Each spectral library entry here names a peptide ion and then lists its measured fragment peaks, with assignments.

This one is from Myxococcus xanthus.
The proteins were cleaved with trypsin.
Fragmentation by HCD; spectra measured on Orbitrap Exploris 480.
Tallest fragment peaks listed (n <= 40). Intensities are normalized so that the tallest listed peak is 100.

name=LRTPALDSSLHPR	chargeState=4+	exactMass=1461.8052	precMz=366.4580
      mass  Rel. Int. assignment
================================
    539.33        100         b5
    272.17         92         y2
    409.23         75         y3
    371.24         71         b3
    406.21         53       y7++
    545.33         50
    534.34         47
    348.69         44       y6++
    358.17         40
    548.29         39
    696.38         32         y6
    609.35         31         y5
    811.41         31         y7
    519.30         30
    511.34         29         a5
    327.21         26
    446.27         24
    522.32         24         y4
    305.18         22       y5++
    618.34         21
    253.16         21     b2-NH3
    270.19         20         b2
    273.64         19
    632.38         18
    504.30         17     y4-H2O
    531.36         17
    256.17         16
    343.24         15         a3
    272.09         15
    251.15         15 internal-LH
    546.35         14
    253.10         14
    547.30         14
    462.75         13       y8++
    261.66         13       y4++
    405.23         12
    517.33         12
    419.25         12
    397.20         11   y7-H2O++
    490.28         10
Confidence: 99%